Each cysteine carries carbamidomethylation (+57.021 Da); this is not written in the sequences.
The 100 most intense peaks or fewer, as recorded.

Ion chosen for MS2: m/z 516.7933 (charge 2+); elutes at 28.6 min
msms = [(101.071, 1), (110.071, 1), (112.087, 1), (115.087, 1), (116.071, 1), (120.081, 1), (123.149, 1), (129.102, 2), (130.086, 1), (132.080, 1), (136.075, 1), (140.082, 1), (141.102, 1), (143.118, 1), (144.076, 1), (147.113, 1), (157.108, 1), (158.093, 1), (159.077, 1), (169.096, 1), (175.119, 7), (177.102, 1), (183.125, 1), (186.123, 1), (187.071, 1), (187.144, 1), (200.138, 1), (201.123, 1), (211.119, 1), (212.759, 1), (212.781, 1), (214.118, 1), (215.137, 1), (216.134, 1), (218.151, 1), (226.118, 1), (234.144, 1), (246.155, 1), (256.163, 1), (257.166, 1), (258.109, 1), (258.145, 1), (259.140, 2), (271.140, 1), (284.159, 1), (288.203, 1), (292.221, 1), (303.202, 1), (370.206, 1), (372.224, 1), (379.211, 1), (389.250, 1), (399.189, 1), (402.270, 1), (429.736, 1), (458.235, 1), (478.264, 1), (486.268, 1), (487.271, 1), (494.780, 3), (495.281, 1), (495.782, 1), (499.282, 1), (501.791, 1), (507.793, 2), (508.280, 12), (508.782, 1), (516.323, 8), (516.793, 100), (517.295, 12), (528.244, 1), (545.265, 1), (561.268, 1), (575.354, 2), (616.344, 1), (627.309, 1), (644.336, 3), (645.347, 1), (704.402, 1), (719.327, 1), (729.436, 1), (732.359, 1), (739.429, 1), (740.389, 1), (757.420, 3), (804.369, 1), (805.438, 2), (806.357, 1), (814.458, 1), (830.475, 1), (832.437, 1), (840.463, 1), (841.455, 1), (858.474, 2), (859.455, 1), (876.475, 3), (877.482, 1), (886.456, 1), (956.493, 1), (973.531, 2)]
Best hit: RATESVITR
ID confidence: secure, 99%
Competing matches: none
Modified residues: none
Calculated mass: 1031.5724 Da
Error: -0.3 ppm
Intensity explained: 78%
Cleavages seen: 8 of 8
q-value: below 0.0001
From protein: Synemin (Synm, Q70IV5)
Order taken from the database: none
Peak annotations: 175.119: y1, 389.250: y3, 575.354: y5, 704.402: y6, 805.438: y7, 876.475: y8, 458.235: b4, 545.265: b5, 644.336: b6, 757.420: b7, 379.211: b7++, 858.474: b8, 429.736: b8++, 157.108: y1-H2O, 158.093: y1-NH3, 259.140: y2-NH3, 372.224: y3-NH3, 859.455: y8-NH3, 211.119: b2-NH3, 528.244: b5-NH3, 627.309: b6-NH3, 740.389: b7-NH3, 370.206: b7-H2O++, 840.463: b8-H2O, 616.344: a6, 830.475: a8, 507.793: precursor-H2O++, 508.280: precursor-NH3++, 516.793: precursor++, 187.144: int. IT-CO, 215.137: int. IT, 112.087: immonium R-NH3, 508.782: precursor-NH3++ M+1, 517.295: precursor++ M+1, 877.482: y8 M+1

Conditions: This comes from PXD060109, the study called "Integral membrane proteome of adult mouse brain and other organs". The sample was taken from Mus musculus. Sample conditions: genotype: wild type; material: bladder; extract: integral membrane fraction (carbonate-extracted); time: adult. The peptides come from proteins digested with trypsin.